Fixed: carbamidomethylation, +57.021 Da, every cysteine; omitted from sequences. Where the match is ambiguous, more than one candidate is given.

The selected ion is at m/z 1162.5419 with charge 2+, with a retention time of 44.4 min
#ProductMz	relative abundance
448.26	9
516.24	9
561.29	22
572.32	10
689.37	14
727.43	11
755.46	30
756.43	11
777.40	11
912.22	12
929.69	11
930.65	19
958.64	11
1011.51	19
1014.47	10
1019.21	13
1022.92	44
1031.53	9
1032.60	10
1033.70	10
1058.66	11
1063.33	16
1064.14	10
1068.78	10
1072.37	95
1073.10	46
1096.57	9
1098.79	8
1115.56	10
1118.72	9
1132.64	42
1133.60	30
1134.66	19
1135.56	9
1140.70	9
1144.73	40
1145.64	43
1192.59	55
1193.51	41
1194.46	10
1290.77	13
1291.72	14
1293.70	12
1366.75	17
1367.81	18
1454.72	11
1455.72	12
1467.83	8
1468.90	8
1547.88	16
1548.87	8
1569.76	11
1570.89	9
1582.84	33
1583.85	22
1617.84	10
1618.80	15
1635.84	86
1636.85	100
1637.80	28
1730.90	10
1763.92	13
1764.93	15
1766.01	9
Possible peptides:
  GMVLCKPGSTTPHTDFEGQVY (confident, 99%)
Mass error: +3.4 ppm
Matched intensity: 57%
Bonds covered: 11 of 20
Protein match: Elongation factor Tu (tuf, U1G9Y4)
Residues: 293-313
Taxon: Cutibacterium granulosum
Termini: one end was not made by the enzyme
Identified fragments:
y4-H2O	448.26
b5	561.29
b6	689.37
b9	930.65
y8 or b18++	958.64
b10-NH3	1014.47
y18++	1019.21
b10	1031.53
y19++	1068.78
b20++	1072.37
b11-NH3	1115.56
b11	1132.64
b11 M+1	1133.60
y10	1192.59
y10 M+1	1193.51
y11	1293.70
b13	1366.75
b13 M+1	1367.81
b14	1467.83
b14 M+1	1468.90
b15	1582.84
b15 M+1	1583.85
y15-H2O	1617.84
y15-NH3	1618.80
y15	1635.84
y15 M+1	1636.85
y16	1763.92
y16 M+1	1764.93

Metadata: The sample was taken from Cutibacterium granulosum DSM 20700. The peptides come from proteins digested with trypsin. The mass spectrometer used was Orbitrap Fusion Lumos, with CID as the fragmentation method. The fragment scans are low resolution (about ±0.5 m/z).